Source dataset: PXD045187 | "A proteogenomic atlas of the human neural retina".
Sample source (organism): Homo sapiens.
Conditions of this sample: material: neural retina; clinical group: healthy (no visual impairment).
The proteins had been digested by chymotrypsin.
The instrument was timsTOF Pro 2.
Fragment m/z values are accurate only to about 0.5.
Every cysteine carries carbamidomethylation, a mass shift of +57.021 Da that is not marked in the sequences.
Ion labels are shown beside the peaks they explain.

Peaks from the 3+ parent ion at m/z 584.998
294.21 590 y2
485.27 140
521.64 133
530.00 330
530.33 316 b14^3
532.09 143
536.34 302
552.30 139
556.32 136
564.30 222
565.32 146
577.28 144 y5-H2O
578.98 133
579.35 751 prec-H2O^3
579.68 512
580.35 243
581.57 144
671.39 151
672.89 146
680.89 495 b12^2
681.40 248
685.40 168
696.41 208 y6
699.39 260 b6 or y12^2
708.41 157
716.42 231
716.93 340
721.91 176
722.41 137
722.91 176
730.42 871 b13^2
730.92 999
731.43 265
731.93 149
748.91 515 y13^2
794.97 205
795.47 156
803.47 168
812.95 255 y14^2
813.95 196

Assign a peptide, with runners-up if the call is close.
KKVSQQTEKTTTVKF - high, 99%

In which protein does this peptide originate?
Programmed cell death protein 5 (PDCD5, O14737), residues 97 to 111.

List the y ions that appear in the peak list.
y2, y6, y13 and y14.

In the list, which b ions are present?
b12, b13 and b14.